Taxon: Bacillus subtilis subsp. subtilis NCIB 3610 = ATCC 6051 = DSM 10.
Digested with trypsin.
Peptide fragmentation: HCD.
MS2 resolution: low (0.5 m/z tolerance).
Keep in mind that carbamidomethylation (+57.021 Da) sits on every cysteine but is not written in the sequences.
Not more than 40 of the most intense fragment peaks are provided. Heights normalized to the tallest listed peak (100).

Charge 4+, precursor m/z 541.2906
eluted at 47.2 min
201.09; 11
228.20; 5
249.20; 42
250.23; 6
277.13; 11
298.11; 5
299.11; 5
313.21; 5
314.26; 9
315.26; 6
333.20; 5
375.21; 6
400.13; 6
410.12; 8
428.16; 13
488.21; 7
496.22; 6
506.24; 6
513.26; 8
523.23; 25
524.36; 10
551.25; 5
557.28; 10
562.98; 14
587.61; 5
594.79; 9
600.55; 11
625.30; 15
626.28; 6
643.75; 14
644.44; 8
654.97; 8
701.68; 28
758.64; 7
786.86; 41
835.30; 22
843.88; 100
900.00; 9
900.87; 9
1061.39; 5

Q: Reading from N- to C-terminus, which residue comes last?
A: Arginine, R.

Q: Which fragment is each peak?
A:
| m/z | ion |
|---|---|
| 375.21 | y3 +SIR |
| 488.21 | y4 +L |
| 625.30 | y5 +H |
| 313.21 | y5++ |
| 587.61 | y9++ |
| 643.75 | y10++ +I |
| 701.68 | y11++ +D |
| 786.86 | y13++ +GL |
| 843.88 | y14++ +N |
| 562.98 | y14+++ |
| 900.00 | y15++ +L |
| 600.55 | y15+++ |
| 201.09 | b2 +SI |
| 626.28 | y5 isotope |

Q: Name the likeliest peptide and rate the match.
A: SIYLNGLDINRYDHLSIR
Conf.: 99%

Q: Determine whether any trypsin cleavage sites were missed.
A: missed=1; after R11.

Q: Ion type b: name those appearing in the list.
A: b2.

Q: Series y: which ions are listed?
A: y3, y4, y5, y9, y10, y11, y13, y14 and y15.